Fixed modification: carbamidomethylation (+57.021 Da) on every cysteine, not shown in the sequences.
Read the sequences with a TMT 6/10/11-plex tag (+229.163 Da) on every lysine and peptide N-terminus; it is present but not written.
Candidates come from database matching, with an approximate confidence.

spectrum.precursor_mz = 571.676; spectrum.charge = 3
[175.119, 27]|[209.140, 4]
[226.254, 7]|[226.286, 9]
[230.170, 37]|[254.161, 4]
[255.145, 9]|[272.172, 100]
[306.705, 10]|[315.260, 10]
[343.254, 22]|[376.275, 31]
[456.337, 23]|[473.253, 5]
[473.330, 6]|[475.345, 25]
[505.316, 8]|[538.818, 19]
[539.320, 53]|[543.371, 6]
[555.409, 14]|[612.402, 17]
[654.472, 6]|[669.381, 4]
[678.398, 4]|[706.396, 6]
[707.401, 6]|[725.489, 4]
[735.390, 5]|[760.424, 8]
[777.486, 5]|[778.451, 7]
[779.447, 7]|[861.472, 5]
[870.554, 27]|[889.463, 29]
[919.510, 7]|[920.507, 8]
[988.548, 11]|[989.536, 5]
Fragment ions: y1 at 376.275, y2 at 475.345, y3 at 612.402, y3(2+) at 306.705, y4 at 725.489, b1 at 343.254, b2 at 456.337, b3 at 543.371, b5 at 760.424, b6 at 889.463, b7 at 988.548, b10(2+) at 669.381, a1 at 315.260, a6 at 861.472, tag ion at 230.170
Best candidate: ILSCGEVIHVK, probability 0.99
Formula: C71[13C]8H135N17[15N]2O20S; Intensity explained: 40%; Backbone bonds with an ion: 9 of 10; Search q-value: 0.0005; Observed mass: 1712.006 Da

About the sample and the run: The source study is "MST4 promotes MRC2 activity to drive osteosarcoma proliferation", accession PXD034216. The sample comes from Homo sapiens. Sample details: strain: SaOS-2; material: osteosarcoma cells; tmt mix: MST4 overexpression and empty vector control, three replicates each. Cleavage enzyme: trypsin. The measurements used Orbitrap Fusion as the mass spectrometer and HCD for fragmentation.